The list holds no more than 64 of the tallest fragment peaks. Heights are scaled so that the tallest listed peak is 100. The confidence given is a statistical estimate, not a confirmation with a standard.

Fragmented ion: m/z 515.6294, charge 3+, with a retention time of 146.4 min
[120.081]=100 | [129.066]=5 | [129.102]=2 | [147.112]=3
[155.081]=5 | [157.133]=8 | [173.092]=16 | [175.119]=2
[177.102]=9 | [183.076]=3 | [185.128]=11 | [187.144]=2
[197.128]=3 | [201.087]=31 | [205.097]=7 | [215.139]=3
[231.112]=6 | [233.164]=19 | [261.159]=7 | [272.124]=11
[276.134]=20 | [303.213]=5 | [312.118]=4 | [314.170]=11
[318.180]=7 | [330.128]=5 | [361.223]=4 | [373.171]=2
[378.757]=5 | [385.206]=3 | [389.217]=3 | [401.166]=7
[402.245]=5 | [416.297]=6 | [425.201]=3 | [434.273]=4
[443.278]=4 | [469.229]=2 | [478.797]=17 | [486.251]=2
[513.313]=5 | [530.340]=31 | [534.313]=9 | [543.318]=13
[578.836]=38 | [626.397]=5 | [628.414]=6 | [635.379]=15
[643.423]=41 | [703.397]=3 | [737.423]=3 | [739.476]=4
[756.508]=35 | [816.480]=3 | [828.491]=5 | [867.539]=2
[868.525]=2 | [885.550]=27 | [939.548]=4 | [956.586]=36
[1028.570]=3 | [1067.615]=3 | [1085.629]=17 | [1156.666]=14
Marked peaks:
| m/z | ion |
|---|---|
| 147.112 | y(1) |
| 303.213 | y(2) |
| 416.297 | y(3) |
| 530.340 | y(4) |
| 643.423 | y(5) |
| 756.508 | y(6) |
| 378.757 | y(6)²⁺ |
| 885.550 | y(7) |
| 443.278 | y(7)²⁺ |
| 956.586 | y(8) |
| 478.797 | y(8)²⁺ |
| 1085.629 | y(9) |
| 543.318 | y(9)²⁺ |
| 1156.666 | y(10) |
| 578.836 | y(10)²⁺ |
| 635.379 | y(11)²⁺ |
| 737.423 | y(13)²⁺ |
| 129.066 | b(2) |
| 276.134 | b(3) |
| 389.217 | b(4) |
| 129.102 | y(1)-H2O |
| 513.313 | y(4)-NH3 |
| 626.397 | y(5)-NH3 |
| 739.476 | y(6)-NH3 |
| 867.539 | y(7)-H2O |
| 868.525 | y(7)-NH3 |
| 434.273 | y(7)-H2O²⁺ |
| 1067.615 | y(9)-H2O |
| 534.313 | y(9)-H2O²⁺ |
| 361.223 | a(4) |
| 157.133 | LA-CO internal |
| 173.092 | AE-CO internal |
| 177.102 | GF-CO internal |
| 183.076 | AE-H2O internal |
| 185.128 | LA internal |
| 201.087 | AE internal |
| 205.097 | GF internal |
| 233.164 | FL-CO internal |
| 261.159 | FL internal |
| 272.124 | AEA internal |
| 312.118 | EAE-H2O internal |
| 314.170 | LAE internal |
| 318.180 | GFL internal |
| 330.128 | EAE internal |
| 385.206 | LAEA internal |
| 401.166 | AEAE internal |
| 120.081 | F immonium |
Peptide call: AGFLAEAELLNLRK
Posterior probability: 99%
Other possibilities: none close
PTMs: none | Molecular formula: C70H117N19O20 | Explained intensity: 91% | Cleavages seen: 13 of 13 | Protein: Transketolase (TKT, P29401) | Location: 89-102 | Taxon: Homo sapiens | Residues whose order the peaks leave open: none

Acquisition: Organism of origin: Homo sapiens. Conditions of this sample: run type: fraction series; strain: HEK293; material: cells; dose: 250 µg peptide; fraction: 05. Fragmentation mode: HCD.